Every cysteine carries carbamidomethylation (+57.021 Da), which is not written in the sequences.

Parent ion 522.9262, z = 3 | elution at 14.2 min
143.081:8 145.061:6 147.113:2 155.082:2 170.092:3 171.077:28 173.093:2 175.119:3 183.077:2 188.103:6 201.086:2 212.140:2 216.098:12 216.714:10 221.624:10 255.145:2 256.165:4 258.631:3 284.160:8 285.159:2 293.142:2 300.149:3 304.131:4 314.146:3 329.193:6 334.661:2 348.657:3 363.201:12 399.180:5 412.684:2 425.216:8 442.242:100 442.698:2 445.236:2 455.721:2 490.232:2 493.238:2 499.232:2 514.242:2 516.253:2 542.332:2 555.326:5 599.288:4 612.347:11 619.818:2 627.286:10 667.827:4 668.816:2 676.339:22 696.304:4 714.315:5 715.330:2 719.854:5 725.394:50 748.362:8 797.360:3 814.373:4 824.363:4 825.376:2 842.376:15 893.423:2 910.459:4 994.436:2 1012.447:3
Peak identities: internal-P(ox)G-CO (143.081), internal-GS (145.061), internal-GP (155.082), internal-P(ox)G (171.077), internal-SP(ox)-CO (173.093), y(1) (175.119), internal-SP(ox)-H2O (183.077), a(3) (188.103), internal-SP(ox) (201.086), b(3) (216.098), y(4)++ (221.624), y(2)-NH3 (255.145), internal-P(ox)GL (284.160), y(3) (329.193), b(8)-H2O++ (348.657), y(7)++ (363.201), b(9)-H2O++ (412.684), y(4)-NH3 (425.216), y(4) (442.242), y(5) (555.326), y(6) (612.347), y(12)++ (619.818), internal-P(ox)GRDGQ (627.286), y(13)-NH3++ (667.827), y(13)++ (676.339), b(8)-H2O (696.304), b(8) (714.315), y(14)++ (719.854), y(7) (725.394), y(15)++ (748.362), b(9)-H2O (824.363), b(9) (842.376), b(11)-H2O (994.436), b(11) (1012.447)
ID: AGSP(ox)GRDGQP(ox)GLP(ox)GPR
Chance of being right: 90%
Alternatives: none found
Modifications: oxidation on P4, oxidation on P10 and oxidation on P13; Formula: C63H103N23O24; Theoretical neutral mass: 1565.7546 Da; Backbone bonds with an ion: 11 of 15; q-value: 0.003; Observed mass: 1565.757 Da; Residues the ladder does not order: G5-G8, G14-P15

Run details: The biological material was derived from Bos taurus. Conditions of this sample: material: anterior pituitary; time: 21 weeks of age. Digest: trypsin. The peptide ions were fragmented by HCD; the mass spectrometer was Q Exactive HF.